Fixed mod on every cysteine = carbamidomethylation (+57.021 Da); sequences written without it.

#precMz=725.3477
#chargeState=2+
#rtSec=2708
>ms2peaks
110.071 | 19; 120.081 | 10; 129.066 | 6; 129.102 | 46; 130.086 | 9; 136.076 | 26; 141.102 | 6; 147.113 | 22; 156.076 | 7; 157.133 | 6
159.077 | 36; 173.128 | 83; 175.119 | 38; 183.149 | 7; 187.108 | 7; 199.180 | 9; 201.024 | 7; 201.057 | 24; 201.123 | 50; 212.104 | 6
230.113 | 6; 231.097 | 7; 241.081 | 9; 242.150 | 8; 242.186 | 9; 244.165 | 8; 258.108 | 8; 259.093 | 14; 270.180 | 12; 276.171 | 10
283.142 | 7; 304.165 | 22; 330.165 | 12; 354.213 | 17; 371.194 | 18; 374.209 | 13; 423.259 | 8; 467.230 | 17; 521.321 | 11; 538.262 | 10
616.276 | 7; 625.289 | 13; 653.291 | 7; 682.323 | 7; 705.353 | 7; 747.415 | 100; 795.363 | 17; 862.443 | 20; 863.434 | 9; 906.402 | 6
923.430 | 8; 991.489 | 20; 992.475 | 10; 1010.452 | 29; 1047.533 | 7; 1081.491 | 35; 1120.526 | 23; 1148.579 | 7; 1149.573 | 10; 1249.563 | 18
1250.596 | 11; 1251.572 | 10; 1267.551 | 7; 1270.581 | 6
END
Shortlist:
* SLEEEDPEAFKR	near certain, 99%
Calculated monoisotopic mass: 1448.6783 Da
Bonds covered: 7 of 11
Neutral mass: 1448.681 Da
Residues the ladder does not order: S1-L2, P7-E8, A9-K11
Fragment matches:
120.081: imm(F)
173.128: a2
175.119: y1
201.123: b2
231.097: internal-EE-CO
241.081: internal-EE-H2O
259.093: internal-EE
276.171: internal-FK
330.165: b3
374.209: y6++
521.321: y4
616.276: y10-H2O++
625.289: y10++
747.415: y6
862.443: y7
991.489: y8
1120.526: y9
1249.563: y10

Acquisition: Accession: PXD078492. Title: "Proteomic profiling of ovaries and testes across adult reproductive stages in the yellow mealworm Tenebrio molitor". The specimen is from Tenebrio molitor. Experimental condition: material: ovary; time: 1 days post-eclosion. Protein digestion was performed with trypsin. The instrument in this experiment was Q Exactive HF; ions were fragmented by HCD.